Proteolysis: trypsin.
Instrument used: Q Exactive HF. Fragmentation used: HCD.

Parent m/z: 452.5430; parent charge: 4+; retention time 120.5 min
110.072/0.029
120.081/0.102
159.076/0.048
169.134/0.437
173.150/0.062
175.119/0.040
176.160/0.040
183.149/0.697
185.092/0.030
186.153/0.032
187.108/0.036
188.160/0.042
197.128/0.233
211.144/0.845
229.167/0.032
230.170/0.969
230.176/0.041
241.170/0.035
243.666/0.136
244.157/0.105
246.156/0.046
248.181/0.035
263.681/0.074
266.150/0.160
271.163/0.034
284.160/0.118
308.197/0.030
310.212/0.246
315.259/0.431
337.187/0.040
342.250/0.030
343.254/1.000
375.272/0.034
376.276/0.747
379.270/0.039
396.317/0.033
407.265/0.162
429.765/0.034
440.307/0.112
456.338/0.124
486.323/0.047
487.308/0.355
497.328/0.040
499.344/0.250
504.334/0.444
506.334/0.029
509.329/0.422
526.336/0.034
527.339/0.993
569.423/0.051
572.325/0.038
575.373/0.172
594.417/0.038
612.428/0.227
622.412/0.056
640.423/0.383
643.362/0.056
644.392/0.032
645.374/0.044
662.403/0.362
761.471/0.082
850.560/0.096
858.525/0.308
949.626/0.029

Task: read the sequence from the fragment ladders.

Precursor at m/z 452.5430 and 4+, hence neutral mass 1806.143 Da.

y ladder as read from the C-terminus, with water plus a proton (19.018) as the base:
y1 376.276: +357.258 = K(+229.16)
y2 504.334: +128.058 = Q
y3 575.373: +71.039 = A
y4 662.403: +87.030 = S
y5 761.471: +99.068 = V
y6 858.525: +97.054 = P
Delta (MH+ - last y): 948.63 = an unassigned stretch

b ladder from the N-terminus, baseline proton = 1.007:
b1 343.254: +342.247 = L/I with the terminal +229.16
b2 440.307: +97.053 = P
b3 527.339: +87.032 = S
b4 640.423: +113.084 = L/I
b6 850.560: +210.137 = a gap that may be L/I + P (this step gives no order)
b7 949.626: +99.066 = V

That gives [TMT6plex]-LPSL[210.137 Da]VPVSAQK[TMT6plex]; these steps do not settle the rest. L stands for leucine or isoleucine, which have the same mass.

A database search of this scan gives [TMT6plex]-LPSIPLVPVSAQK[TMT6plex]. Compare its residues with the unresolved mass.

PL accounts for the 210.137 gap (calc. 210.137).
Whole peptide: calculated 1806.138 Da, measured 1806.143.

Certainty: high
Fragment ions: internal SA (159.076), internal VP-CO (169.134), internal IP-CO (183.149), internal PS (185.092), internal VS (187.108), internal VP (197.128), internal IP (211.144), intact tag (230.170), y2-NH3++ (244.157), internal PVS-H2O (266.150), internal PVS (284.160), internal PLV (310.212), a1 (315.259), b1 (343.254), y1 (376.276), internal PLVP (407.265), y6++ (429.765), b2 (440.307), y2-H2O (486.323), y2-NH3 (487.308), a3 (499.344), y2 (504.334), internal PLVPV (506.334), b3-H2O (509.329), b3 (527.339), y3 (575.373), a4 (612.428), b4-H2O (622.412), b4 (640.423), y4-H2O (644.392), y4-NH3 (645.374), y4 (662.403), y5 (761.471), b6 (850.560), y6 (858.525), b7 (949.626)